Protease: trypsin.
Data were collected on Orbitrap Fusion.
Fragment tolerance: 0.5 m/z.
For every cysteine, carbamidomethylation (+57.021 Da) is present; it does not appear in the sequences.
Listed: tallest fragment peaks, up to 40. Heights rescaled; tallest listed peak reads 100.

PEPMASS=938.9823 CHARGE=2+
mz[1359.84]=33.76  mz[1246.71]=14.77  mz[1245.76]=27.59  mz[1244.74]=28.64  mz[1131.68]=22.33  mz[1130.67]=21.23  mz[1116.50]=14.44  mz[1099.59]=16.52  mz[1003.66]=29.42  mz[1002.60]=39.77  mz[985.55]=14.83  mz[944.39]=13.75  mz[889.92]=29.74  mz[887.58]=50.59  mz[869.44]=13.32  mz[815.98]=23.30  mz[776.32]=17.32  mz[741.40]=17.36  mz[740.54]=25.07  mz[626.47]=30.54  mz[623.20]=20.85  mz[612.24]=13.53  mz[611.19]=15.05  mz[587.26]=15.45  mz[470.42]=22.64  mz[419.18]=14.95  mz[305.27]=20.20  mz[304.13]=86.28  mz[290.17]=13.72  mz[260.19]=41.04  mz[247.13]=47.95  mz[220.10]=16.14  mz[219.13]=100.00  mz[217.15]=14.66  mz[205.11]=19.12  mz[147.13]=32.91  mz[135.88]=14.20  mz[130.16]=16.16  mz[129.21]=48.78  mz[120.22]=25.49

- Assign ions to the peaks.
  y1 147.13; y2 260.19; y4 470.42; y5 626.47; y6 740.54; y7 887.58; y8 1002.60; y9 1130.67; y10 1244.74; y10^2+ 623.20; y11 1359.84; y14^2+ 815.98; b2 247.13; b3 304.13; y1-18 129.21; y8-17 985.55; a2 219.13; F immonium 120.22; y8 iso1 1003.66; y10 iso1 1245.76

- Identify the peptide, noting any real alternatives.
  VFGVDDNQDFNRPIIK, 0.99

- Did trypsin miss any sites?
  The peptide contains none.